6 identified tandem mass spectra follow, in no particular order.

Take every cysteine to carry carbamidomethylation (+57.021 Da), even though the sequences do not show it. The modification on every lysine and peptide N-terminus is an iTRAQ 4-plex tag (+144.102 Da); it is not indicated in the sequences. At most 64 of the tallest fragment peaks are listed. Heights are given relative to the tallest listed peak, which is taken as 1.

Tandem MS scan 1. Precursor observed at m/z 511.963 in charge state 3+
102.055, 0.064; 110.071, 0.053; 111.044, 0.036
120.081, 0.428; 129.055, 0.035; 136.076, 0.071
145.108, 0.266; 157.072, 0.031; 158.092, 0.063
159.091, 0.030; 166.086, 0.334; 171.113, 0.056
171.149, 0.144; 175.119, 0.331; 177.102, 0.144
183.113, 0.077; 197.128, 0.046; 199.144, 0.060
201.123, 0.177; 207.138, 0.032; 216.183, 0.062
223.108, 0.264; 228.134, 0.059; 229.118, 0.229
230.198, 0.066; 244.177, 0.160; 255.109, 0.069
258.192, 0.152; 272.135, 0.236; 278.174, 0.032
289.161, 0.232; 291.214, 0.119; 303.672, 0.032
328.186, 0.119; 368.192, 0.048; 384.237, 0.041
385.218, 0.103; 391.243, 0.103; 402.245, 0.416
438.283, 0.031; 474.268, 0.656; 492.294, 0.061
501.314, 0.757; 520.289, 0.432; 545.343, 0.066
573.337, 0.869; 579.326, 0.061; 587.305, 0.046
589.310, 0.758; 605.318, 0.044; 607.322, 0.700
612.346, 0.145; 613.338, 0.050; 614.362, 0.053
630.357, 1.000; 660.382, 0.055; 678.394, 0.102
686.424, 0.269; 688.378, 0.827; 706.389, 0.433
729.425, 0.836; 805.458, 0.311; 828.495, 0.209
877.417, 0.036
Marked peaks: y1+ +R (175.119); y2+ +N (289.161); y3+ +L (402.245); y4+ +V (501.314); y5+ +E (630.357); y6+ +V (729.425); y7+ +V (828.495); b1+ +V (244.177); b2+ +F (391.243); b3+ +E (520.289); b4+ +S (607.322); b5+ +V (706.389); b6+ +V (805.458); y1-NH3+ (158.092); y2-NH3+ (272.135); y3-H2O+ (384.237); y3-NH3+ (385.218); y5-H2O+ (612.346); b4-H2O+ (589.310); b5-H2O+ (688.378); a1+ (216.183); a3+ (492.294); a4+ (579.326); a5+ (678.394); int(VV-CO) (171.149); int(VV) (199.144); int(VE-CO) (201.123); int(LN) (228.134); int(VE) (229.118); int(VVE) (328.186); imm(E) (102.055); imm(F) (120.081); whole tag (145.108)
Interpretation: VFESVVVEVLNR (almost certain)
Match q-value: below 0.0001 | Neutral mass: 1532.867 Da

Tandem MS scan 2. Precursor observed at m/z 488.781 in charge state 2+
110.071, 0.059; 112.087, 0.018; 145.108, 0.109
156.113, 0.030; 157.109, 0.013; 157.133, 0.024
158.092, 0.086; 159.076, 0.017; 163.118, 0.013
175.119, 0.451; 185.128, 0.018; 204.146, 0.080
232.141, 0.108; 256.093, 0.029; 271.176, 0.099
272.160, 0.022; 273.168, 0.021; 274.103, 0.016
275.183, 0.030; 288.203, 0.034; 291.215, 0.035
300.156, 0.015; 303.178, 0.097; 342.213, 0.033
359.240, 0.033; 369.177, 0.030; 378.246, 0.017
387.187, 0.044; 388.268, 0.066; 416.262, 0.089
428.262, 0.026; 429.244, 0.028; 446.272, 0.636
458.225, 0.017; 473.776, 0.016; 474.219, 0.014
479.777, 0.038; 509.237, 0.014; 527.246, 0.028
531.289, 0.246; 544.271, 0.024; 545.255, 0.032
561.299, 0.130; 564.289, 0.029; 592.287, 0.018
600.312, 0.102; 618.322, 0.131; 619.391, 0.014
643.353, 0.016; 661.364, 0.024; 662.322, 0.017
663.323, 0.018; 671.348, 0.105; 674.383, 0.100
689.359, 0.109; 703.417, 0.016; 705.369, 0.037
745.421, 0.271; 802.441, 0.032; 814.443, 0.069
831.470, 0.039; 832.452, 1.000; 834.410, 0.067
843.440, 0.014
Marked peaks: y1+ +R (175.119); y2+ +I (288.203); y3+ +A (359.240); y4+ +S (446.272); y5+ +D (561.299); y6+ +L (674.383); y7+ +A (745.421); b1+ +S (232.141); b2+ +A (303.178); b3+ +L (416.262); b4+ +D (531.289); b5+ +S (618.322); b6+ +A (689.359); b7+ +I (802.441); y1-H2O+ (157.109); y1-NH3+ (158.092); y2-NH3+ (271.176); y3-NH3+ (342.213); y4-H2O+ (428.262); y4-NH3+ (429.244); y5-NH3+ (544.271); b5-H2O+ (600.312); b6-H2O+ (671.348); a1+ (204.146); a2+ (275.183); a3+ (388.268); a6+ (661.364); parent-H2O++ (479.777); int(AL-CO) (157.133); int(SA) (159.076); int(AL) (185.128); int(DSA-H2O) (256.093); int(SAI) (272.160); int(DSA) (274.103); int(ALD) (300.156); int(ALDS) (387.187); imm(R-NH3) (112.087); whole tag (145.108)
Interpretation: SALDSAIR (almost certain)
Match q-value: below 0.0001 | Neutral mass: 975.547 Da

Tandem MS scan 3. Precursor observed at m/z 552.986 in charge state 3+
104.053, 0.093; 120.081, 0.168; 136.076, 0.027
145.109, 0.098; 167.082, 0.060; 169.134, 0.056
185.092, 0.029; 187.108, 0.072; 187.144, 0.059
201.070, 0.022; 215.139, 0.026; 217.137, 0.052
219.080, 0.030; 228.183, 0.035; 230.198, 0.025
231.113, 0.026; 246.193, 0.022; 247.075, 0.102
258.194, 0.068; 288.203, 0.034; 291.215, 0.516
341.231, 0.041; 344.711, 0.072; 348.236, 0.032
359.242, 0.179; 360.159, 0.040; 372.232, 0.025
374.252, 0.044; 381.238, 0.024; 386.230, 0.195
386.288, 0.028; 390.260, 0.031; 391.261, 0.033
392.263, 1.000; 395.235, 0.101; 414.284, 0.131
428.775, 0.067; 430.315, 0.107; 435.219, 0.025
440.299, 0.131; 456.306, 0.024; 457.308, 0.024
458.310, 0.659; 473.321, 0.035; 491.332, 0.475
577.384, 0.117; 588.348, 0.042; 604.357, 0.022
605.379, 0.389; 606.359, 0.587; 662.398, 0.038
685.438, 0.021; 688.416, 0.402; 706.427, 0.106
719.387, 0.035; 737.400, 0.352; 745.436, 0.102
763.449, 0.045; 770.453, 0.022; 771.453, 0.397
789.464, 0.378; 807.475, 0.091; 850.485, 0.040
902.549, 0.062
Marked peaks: y1+ +K (291.215); y2+ +T (392.263); y3+ +V (491.332); y4+ +D (606.359); y5+ +M (737.400); y6+ +L (850.485); b1+ +L (258.194); b2+ +T (359.242); b3+ +V (458.310); b4+ +F (605.379); b5+ +T (706.427); b6+ +T (807.475); y2-H2O+ (374.252); y3-H2O+ (473.321); y4-H2O+ (588.348); y5-H2O+ (719.387); b2-H2O+ (341.231); b3-H2O+ (440.299); b5-H2O+ (688.416); b6-H2O+ (789.464); b7-H2O+ (902.549); a1+ (230.198); a3+ (430.315); a4+ (577.384); int(TL-CO) (187.144); int(TL) (215.139); int(MD-CO) (219.080); int(MD) (247.075); int(LMD) (360.159); imm(M) (104.053); imm(F) (120.081); whole tag (145.109)
Interpretation: LTVFTTLMDVTK (almost certain)
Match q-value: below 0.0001 | Neutral mass: 1655.936 Da

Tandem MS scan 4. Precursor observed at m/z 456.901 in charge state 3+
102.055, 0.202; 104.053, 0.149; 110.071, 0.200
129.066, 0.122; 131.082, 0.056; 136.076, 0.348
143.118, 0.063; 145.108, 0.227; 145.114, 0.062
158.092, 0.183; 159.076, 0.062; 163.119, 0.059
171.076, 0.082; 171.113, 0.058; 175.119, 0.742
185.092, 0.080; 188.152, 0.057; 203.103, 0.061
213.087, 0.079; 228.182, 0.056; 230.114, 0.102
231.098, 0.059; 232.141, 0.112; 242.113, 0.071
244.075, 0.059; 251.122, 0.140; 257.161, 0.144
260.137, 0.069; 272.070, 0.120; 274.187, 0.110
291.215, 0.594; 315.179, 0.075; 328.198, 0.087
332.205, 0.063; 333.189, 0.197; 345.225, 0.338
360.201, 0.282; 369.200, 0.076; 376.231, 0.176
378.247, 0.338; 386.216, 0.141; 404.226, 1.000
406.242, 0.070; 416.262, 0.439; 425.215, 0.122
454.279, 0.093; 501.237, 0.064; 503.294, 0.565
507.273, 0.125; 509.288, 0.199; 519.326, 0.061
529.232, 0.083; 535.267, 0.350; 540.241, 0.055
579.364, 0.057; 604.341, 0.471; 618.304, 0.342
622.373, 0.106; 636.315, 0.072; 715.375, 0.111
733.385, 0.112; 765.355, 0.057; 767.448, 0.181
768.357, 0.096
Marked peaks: y1+ +R (175.119); y2+ +V (274.187); y3+ +A (345.225); y4+ +A (416.262); y5+ +S (503.294); y6+ +T (604.341); y7+ +E (733.385); b1+ +S (232.141); b2+ +T (333.189); b3+ +A (404.226); b4+ +M (535.267); b5+ +T (636.315); b6+ +E (765.355); y1-NH3+ (158.092); y2-NH3+ (257.161); y3-NH3+ (328.198); y7-H2O+ (715.375); b2-H2O+ (315.179); b3-H2O+ (386.216); b5-H2O+ (618.304); a3+ (376.231); a4+ (507.273); int(SA-CO) (131.082); int(AV-CO) (143.118); int(SA) (159.076); int(AV) (171.113); int(TE-CO) (203.103); int(TE-H2O) (213.087); int(SAA) (230.114); int(TE) (231.098); imm(E) (102.055); imm(M) (104.053); whole tag (145.108)
Interpretation: STAMTETSAAVR (almost certain)
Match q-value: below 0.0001 | Neutral mass: 1367.681 Da

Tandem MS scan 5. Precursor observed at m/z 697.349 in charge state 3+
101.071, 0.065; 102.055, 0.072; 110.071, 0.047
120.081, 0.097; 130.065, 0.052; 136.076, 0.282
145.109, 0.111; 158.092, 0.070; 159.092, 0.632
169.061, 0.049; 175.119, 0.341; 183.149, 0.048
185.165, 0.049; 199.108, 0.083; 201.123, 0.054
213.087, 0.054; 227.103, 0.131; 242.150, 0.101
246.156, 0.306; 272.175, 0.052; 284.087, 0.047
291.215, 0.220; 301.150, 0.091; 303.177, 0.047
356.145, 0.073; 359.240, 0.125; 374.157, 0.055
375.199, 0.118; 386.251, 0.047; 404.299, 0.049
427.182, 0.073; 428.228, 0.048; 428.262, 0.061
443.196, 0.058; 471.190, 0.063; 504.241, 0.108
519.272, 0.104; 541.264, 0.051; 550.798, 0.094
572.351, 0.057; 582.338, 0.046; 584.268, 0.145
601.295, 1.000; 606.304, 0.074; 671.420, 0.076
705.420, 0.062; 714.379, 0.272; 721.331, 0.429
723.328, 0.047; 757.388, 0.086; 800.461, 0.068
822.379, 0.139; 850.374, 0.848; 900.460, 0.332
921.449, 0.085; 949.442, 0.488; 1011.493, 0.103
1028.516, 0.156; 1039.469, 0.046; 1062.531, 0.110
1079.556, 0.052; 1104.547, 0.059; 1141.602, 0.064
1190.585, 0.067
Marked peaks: y1+ +R (175.119); y3+ +EA (375.199); y4+ +E (504.241); y5+ +P (601.295); y5++ (301.150); y6+ +L (714.379); y7+ +W (900.460); y8+ +Q (1028.516); y9+ +L (1141.602); b1+ +T (246.156); b2+ +I (359.240); b3+ +C (519.272); b4+ +S (606.304); b5+ +D (721.331); b6+ +E (850.374); b7+ +V (949.442); b8+ +L (1062.531); b9+ +Q (1190.585); y1-NH3+ (158.092); y5-NH3+ (584.268); y8-NH3+ (1011.493); a6+ (822.379); a7+ (921.449); int(PE-CO) (199.108); int(PE) (227.103); int(LQ) (242.150); int(PEE) (356.145); int(PEEA) (427.182); int(LQW) (428.228); imm(Q) (101.071); imm(E) (102.055); imm(W) (159.092); whole tag (145.109)
Interpretation: TICSDEVLQWLPEEAR (almost certain)
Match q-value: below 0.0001 | Neutral mass: 2089.025 Da

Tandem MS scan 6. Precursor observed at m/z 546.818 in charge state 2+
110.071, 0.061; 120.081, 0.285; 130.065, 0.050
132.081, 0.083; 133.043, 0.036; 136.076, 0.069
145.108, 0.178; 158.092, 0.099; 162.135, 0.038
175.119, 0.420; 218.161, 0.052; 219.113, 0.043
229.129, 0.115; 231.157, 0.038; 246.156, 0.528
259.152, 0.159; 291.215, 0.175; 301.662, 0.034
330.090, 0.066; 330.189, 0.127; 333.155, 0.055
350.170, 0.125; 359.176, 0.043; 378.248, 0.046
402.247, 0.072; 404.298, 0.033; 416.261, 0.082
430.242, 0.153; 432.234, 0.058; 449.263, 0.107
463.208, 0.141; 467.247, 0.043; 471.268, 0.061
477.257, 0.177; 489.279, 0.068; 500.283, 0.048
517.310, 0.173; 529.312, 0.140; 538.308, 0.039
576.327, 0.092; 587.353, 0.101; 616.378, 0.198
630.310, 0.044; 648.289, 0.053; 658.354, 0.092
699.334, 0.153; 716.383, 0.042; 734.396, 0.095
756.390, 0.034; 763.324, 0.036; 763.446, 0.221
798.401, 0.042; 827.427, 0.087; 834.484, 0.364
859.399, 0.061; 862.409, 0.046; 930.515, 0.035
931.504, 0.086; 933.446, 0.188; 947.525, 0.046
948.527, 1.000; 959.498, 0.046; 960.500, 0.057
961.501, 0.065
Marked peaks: y1+ +R (175.119); y2+ +A (246.156); y4+ +GI (416.261); y5+ +T (517.310); y6+ +V (616.378); y7+ +F (763.446); y8+ +A (834.484); b1+ +N (259.152); b2+ +A (330.189); b3+ +F (477.257); b4+ +V (576.327); b6+ +TG (734.396); y1-NH3+ (158.092); y2-NH3+ (229.129); y5-NH3+ (500.283); b6-H2O+ (716.383); a1+ (231.157); a3+ (449.263); parent-NH3++ (538.308); int(AF) (219.113); imm(F) (120.081); whole tag (145.108)
Interpretation: NAFVTGIAR (almost certain)
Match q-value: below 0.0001 | Neutral mass: 1091.621 Da

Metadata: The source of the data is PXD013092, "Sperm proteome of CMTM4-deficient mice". Biological source: Mus musculus. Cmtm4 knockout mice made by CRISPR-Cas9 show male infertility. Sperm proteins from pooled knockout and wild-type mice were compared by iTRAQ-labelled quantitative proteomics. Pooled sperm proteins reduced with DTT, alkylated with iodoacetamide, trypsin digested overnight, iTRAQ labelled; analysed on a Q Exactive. Conditions of this sample: material: sperm; itraq mix: Cmtm4 knockout and wild type. Enzyme: trypsin. The measurements were made on Q Exactive.